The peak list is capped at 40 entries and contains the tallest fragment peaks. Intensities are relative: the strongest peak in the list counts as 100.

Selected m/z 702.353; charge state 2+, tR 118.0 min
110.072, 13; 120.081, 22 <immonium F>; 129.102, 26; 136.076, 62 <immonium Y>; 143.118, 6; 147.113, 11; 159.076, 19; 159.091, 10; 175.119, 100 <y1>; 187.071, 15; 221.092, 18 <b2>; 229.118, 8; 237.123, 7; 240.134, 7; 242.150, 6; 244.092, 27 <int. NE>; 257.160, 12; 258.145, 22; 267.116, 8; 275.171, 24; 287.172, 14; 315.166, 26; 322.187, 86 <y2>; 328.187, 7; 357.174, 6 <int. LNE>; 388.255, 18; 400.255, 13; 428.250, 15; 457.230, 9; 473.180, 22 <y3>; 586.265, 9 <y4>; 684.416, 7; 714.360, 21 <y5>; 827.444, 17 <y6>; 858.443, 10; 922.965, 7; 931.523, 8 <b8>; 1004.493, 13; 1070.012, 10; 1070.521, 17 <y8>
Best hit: YGLNELKLC[Trioxidation]FR - strong, 90%
Modified residues: trioxidation on C9 | Formula: C62H98N16O19S | Calculated monoisotopic mass: 1402.6915 Da | Matched intensity: 55% | Measured neutral mass: 1402.691 Da | Order not fixed by the main ion series: Y1-G2, N4-E5

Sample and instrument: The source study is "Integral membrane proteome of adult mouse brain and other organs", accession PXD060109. Organism: Mus musculus. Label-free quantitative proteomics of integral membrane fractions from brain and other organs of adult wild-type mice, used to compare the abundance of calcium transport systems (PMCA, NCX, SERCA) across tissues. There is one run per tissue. Sample details: genotype: wild type; material: kidney; extract: integral membrane fraction (carbonate-extracted); time: adult. Cleaved with trypsin.